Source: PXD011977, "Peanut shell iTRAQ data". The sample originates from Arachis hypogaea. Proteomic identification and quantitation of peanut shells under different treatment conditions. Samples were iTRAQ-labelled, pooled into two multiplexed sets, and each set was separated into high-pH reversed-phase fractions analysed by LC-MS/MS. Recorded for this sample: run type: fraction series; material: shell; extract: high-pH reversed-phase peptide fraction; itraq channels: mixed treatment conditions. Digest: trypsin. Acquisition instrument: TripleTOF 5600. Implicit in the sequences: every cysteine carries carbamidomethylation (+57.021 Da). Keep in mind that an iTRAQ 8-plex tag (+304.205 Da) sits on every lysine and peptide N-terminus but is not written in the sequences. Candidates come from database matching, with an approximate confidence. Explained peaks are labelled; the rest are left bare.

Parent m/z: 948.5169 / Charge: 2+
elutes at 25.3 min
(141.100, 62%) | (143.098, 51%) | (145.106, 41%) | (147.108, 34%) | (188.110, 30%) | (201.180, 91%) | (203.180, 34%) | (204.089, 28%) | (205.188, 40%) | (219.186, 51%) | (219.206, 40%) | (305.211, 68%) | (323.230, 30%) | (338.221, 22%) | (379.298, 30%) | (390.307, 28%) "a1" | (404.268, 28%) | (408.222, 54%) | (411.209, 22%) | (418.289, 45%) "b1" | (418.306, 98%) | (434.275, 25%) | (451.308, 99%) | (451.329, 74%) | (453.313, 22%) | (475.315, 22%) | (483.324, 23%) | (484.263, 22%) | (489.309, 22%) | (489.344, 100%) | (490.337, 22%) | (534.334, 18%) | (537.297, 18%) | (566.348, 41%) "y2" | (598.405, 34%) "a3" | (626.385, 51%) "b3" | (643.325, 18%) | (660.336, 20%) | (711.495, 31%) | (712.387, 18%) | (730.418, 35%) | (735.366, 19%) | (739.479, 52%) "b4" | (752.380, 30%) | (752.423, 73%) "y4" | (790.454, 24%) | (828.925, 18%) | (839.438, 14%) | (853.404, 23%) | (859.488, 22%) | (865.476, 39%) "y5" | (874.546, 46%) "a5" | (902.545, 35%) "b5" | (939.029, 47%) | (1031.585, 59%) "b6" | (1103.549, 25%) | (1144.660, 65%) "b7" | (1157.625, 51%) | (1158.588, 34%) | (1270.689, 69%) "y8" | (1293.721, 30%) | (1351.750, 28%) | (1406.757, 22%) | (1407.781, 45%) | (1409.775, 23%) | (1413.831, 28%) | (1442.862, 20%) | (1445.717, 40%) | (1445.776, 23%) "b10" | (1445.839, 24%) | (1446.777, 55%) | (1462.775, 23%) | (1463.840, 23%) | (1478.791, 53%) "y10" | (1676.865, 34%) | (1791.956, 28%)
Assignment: LAHLYEIGEDK
P(correct): 0.99
Alternatives: none found
Bond coverage: 8 of 10
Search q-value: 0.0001
Measured neutral mass: 1895.019 Da
Residues the ladder does not order: A2-H3, G8-E9